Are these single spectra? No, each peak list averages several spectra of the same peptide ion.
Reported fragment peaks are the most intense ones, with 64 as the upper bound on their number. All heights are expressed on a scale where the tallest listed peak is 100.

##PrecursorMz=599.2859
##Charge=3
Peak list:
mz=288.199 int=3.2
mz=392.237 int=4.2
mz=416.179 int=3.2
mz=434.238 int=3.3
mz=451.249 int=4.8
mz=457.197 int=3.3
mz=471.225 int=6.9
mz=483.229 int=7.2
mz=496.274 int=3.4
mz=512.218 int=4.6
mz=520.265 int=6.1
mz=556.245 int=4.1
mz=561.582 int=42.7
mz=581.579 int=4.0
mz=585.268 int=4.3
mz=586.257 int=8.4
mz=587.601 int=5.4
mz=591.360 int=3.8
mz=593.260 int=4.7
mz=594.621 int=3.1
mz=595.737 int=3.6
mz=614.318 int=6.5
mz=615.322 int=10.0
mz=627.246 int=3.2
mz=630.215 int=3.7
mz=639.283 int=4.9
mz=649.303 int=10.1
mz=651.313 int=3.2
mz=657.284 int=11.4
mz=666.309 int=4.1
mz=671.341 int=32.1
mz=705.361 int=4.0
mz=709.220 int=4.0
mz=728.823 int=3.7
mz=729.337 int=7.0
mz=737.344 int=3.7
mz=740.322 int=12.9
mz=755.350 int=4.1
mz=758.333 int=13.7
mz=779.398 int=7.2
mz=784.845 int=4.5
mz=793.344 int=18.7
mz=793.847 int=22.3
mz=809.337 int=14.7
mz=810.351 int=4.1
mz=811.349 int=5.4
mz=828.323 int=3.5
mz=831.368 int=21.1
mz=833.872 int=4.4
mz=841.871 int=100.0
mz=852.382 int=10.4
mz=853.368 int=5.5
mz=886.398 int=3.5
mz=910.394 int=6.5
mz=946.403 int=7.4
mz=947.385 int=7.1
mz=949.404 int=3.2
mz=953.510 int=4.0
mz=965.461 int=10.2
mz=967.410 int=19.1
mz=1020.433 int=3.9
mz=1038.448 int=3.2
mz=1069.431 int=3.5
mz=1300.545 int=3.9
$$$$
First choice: LPERPGEADC[+57.0215]GYYLR
Confidence in the match: almost certain, 99%
Cleavages seen: 11 of 14 | Residues the ladder does not order: P5-E7
Peak identities:
841.871,y14(2+)
561.582,y14(3+)
671.341,y5
793.847,y13(2+) iso1
831.368,y6
793.344,y13(2+)
965.461,b9
946.403,y7
483.229,b9(2+)
779.398,b7
614.318,y4
811.349,b14(2+)
784.845,y13-17(2+)
666.309,int(PERPGE)
1300.545,y11
728.823,y12(2+)
630.215,int(PGEADC[+57.0215])
496.274,b4
434.238,y3-17
288.199,y2

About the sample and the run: Taxon: Zea mays. Note that fragmentation was by CID.